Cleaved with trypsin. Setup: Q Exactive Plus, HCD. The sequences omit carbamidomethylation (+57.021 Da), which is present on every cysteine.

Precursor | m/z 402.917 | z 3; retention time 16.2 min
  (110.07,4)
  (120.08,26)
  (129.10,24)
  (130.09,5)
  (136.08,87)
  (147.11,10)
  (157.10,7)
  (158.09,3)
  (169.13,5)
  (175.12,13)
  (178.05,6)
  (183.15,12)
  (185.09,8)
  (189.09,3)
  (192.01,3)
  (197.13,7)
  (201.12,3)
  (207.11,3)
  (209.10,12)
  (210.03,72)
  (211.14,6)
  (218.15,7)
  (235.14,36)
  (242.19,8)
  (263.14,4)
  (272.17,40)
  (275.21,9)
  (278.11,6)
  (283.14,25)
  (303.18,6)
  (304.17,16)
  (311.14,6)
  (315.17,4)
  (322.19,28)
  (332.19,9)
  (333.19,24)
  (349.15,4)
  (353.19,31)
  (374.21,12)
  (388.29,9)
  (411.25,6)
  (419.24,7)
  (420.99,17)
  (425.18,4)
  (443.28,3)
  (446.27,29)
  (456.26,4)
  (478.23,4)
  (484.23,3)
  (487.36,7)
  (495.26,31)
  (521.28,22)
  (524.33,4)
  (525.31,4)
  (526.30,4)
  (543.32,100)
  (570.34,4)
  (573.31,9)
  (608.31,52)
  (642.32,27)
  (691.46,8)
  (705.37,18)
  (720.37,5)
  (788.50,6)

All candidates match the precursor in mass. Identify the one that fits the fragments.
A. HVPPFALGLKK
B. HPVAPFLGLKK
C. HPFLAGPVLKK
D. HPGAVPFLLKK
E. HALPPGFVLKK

E (HALPPGFVLKK).

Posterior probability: 0.99
Peak assignments:
Imm-H 110.07
Imm-F 120.08
y1-H2O 129.10
y1-NH3 130.09
y1 147.11
b2 209.10
y2 275.21
b3-H2O 304.17
b3 322.19
y3 388.29
b4 419.24
y8++ 443.28
y4 487.36
b6 573.31
y6 691.46
b7 720.37
y7 788.50